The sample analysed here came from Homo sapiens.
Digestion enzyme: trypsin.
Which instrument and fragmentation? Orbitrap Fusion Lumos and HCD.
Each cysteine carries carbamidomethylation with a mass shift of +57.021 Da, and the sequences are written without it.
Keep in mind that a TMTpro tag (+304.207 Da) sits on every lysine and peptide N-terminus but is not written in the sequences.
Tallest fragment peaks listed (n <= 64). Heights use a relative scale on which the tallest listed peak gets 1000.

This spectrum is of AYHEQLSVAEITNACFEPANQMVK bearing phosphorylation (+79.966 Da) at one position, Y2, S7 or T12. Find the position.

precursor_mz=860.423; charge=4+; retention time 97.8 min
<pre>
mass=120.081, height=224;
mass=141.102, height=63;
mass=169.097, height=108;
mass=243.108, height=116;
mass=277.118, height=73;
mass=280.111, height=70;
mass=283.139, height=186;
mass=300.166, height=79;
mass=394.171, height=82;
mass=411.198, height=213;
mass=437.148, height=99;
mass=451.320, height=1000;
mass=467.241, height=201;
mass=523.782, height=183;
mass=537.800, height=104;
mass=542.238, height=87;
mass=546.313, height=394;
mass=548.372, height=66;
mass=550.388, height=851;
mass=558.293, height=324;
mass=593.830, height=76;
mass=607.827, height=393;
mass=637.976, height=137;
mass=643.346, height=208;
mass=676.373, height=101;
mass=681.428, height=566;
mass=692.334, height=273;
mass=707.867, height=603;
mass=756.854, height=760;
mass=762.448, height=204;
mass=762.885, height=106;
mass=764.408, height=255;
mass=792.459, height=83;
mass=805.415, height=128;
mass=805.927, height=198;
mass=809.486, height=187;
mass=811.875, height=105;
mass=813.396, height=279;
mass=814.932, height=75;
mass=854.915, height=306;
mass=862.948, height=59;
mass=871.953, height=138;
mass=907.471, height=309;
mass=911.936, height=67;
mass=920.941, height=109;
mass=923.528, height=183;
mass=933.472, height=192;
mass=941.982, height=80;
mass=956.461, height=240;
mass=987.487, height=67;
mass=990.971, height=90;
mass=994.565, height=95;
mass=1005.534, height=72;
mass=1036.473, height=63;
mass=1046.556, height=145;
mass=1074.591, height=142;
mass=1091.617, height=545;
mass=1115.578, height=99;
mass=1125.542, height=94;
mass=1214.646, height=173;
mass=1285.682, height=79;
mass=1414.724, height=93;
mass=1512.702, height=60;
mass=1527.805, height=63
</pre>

Modified at S7: AYHEQLS[Phospho]VAEITNACFEPANQMVK. S7, not Y2, is consistent with b5^2 at 467.241, b6^2 at 523.782 and b5 at 933.472. Judged by b9^2 at 692.334, b10^2 at 756.854 and b11^2 at 813.396, the fit is to S7 and not to T12.

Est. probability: 0.99
Assigned peaks: y1 +K 451.32, y2 +V 550.39, y3 +M 681.43, y4 +Q 809.49, y5 +N 923.53, y6 +A 994.57, y7 +P 1091.62, y7^2 546.31, b3 +AYH 676.37, b4 +E 805.42, b5 +Q 933.47, b5^2 467.24, b6 +L 1046.56, b6^2 523.78, b9^2 +S[Phospho]VA 692.33, b10 +E 1512.70, b10^2 756.85, b11^2 +I 813.40, b13^2 +TN 920.94, b14^2 +A 956.46, b15^2 +C 1036.47, y4-NH3 792.46, y7-NH3 1074.59, y7-NH3^2 537.80, b7-H3PO4 1115.58, b7-H3PO4^2 558.29, b8-H3PO4 1214.65, b8-H3PO4^2 607.83, b9-H3PO4 1285.68, b9-H3PO4^2 643.35, b10-H3PO4 1414.72, b10-H3PO4^2 707.87, b11-H3PO4 1527.81, b11-H3PO4^2 764.41, b12-H3PO4^2 814.93, b12-H2O^2 854.92, b13-H3PO4^2 871.95, b13-H2O^2 911.94, b14-H3PO4^2 907.47, b15-H3PO4^2 987.49, b17-H3PO4^2 1125.54, int(PA-CO) 141.10, int(PA) 169.10, int(NQ) 243.11, int(FE) 277.12, int(PAN) 283.14, int(PANQ) 411.20, int(CFE) 437.15, int(PANQM) 542.24, imm(F) 120.08